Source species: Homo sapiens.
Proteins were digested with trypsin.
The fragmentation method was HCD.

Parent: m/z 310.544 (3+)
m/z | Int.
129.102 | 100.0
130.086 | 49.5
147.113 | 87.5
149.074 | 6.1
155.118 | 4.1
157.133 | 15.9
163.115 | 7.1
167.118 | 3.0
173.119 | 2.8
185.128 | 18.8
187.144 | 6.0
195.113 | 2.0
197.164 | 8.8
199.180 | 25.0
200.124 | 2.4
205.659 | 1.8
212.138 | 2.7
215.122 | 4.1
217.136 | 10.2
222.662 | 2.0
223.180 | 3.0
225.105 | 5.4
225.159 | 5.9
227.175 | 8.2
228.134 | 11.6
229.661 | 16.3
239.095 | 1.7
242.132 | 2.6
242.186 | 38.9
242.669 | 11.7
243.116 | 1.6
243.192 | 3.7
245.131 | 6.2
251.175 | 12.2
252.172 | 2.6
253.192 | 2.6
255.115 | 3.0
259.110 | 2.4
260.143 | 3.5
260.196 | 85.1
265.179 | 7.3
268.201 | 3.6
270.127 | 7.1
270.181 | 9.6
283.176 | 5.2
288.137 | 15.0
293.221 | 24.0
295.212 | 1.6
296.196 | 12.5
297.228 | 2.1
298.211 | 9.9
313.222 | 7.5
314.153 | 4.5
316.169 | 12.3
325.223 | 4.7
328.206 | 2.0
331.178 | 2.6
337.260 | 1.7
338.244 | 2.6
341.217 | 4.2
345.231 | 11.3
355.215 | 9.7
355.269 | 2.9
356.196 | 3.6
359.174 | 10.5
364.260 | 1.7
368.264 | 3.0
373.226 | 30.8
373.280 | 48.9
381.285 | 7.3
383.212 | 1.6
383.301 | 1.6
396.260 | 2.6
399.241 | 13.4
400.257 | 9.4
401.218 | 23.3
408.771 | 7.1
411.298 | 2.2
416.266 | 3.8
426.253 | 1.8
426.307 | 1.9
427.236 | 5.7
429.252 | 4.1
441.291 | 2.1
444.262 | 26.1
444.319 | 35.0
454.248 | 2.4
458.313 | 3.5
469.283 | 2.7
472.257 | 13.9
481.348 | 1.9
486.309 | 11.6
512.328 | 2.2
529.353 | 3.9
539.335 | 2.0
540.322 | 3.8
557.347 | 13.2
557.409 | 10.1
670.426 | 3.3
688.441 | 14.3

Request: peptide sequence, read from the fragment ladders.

A neutral mass of 928.610 Da follows from the precursor at m/z 310.544 with charge 3+.

The y ions, taken from the C-terminus, build up from water plus a proton (19.018):
y1 147.113: +128.095 = K
y2 260.196: +113.083 = L/I
y3 373.280: +113.084 = L/I
y4 444.319: +71.039 = A
y6 688.441: +244.122 = tentatively F + P, or L/I + M, order unknown
The gap from the last y ion to the whole peptide (MH+) is 241.18, which corresponds to tentatively K + L/I, order unknown

For the b series, read from the N-terminus and start from a proton (1.007):
b2 242.186: +241.179 = tentatively K + L/I, order unknown
b3 373.226: +131.040 = M
b4 486.309: +113.083 = L/I
b5 557.347: +71.038 = A
b6 670.426: +113.079 = L/I
What is left from the last b ion to MH+ less water: 241.18 = tentatively K + L/I, order unknown

Partial sequence: <241.179>MLALLK. L stands for leucine or isoleucine, which have the same mass.

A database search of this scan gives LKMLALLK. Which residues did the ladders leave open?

- LK: calculated 241.179, observed 241.179
Peptide mass: 928.614 Da (calculated).

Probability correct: 0.99
Interpreted peaks: 129.102: y1-H2O | 130.086: y1-NH3 | 147.113: y1 | 157.133: internal LA-CO | 185.128: internal LA | 187.144: y3^2 | 199.180: internal LL-CO | 217.136: internal ML-CO | 222.662: y4^2 | 225.159: b2-NH3 | 227.175: internal LL | 242.186: b2 | 245.131: internal ML | 260.143: internal KM | 260.196: y2 | 298.211: internal LAL | 316.169: internal MLA | 345.231: a3 | 355.215: b3-H2O | 355.269: y3-H2O | 356.196: b3-NH3 | 373.226: b3 | 373.280: y3 | 400.257: y7-NH3^2 | 408.771: y7^2 | 411.298: internal LALL | 426.307: y4-H2O | 429.252: internal MLAL | 444.262: internal KMLA | 444.319: y4 | 458.313: a4 | 469.283: b4-NH3 | 486.309: b4 | 529.353: a5 | 539.335: b5-H2O | 540.322: b5-NH3 | 557.347: b5 | 670.426: b6 | 688.441: y6